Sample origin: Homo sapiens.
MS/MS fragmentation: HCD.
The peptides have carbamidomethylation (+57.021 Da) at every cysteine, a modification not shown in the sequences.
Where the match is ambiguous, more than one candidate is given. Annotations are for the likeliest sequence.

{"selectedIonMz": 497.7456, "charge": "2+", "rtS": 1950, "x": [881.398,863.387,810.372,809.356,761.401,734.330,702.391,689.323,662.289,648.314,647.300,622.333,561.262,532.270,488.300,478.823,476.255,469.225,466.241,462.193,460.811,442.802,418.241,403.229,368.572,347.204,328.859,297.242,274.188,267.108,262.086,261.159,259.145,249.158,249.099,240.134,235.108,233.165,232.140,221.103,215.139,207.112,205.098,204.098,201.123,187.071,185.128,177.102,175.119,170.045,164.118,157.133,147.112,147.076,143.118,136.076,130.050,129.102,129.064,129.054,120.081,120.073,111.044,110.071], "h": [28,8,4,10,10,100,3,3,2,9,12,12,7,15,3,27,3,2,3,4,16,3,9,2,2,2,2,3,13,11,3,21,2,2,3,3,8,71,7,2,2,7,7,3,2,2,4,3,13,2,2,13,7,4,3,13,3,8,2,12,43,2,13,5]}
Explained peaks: 175.119 [y1], 274.188 [y2], 403.229 [y3], 532.270 [y4], 647.300 [y5], 734.330 [y6], 881.398 [y7], 261.159 [b2], 863.387 [y7-H2O], 233.165 [a2], 207.112 [int. FS-CO], 235.108 [int. FS], 120.081 [imm. F]
Best hit: IFSDEEVR
Posterior probability: 0.99
PTMs: none
Theoretical neutral mass: 993.4767 Da
Backbone bonds with an ion: 7 of 7
Source protein: Glutaredoxin-3 (GLRX3, O76003)
Species: Homo sapiens
Residues whose order the peaks leave open: none